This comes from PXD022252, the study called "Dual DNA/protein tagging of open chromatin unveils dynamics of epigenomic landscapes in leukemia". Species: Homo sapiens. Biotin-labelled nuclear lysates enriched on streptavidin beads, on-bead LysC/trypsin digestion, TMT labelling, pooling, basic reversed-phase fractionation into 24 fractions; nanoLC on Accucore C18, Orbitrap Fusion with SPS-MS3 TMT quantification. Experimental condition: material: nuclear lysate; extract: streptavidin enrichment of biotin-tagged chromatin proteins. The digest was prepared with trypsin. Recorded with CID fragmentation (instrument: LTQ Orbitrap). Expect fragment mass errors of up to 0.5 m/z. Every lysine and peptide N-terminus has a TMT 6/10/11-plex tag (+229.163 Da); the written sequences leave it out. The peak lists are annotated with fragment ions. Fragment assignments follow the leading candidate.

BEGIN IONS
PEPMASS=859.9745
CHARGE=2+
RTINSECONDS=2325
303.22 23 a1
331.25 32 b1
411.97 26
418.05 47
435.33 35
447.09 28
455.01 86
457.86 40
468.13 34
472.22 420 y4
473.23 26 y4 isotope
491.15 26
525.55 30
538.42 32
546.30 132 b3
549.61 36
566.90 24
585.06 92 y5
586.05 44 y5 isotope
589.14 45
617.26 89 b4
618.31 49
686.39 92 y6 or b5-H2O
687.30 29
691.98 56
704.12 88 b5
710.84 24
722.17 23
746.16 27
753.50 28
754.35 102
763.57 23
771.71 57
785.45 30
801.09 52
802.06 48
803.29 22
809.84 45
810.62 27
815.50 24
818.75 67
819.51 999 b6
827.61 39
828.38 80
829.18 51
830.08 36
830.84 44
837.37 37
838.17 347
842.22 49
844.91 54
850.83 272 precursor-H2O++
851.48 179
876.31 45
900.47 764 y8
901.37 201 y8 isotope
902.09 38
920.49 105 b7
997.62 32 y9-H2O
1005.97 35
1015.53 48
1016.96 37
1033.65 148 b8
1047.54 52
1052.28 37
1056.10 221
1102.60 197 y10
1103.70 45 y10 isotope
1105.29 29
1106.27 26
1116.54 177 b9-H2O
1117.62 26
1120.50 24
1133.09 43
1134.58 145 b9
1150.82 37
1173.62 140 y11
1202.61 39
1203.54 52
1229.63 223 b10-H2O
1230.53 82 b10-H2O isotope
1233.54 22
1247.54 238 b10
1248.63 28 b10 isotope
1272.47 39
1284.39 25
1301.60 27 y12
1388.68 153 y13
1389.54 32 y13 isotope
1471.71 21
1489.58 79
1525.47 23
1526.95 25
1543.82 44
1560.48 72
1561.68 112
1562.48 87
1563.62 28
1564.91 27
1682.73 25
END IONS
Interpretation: TSQASDTLTIPLSR
Conf.: firm
Mods: only the fixed ones; Elemental formula: C70[13C]4H128N19[15N]O26; Error: -4.0 ppm; Bonds covered: 10 of 13; Source protein: Probable E3 ubiquitin-protein ligase HECTD4 (HECTD4, Q9Y4D8); Species: Homo sapiens; Measured neutral mass: 1717.934 Da; Order taken from the database: P11-R14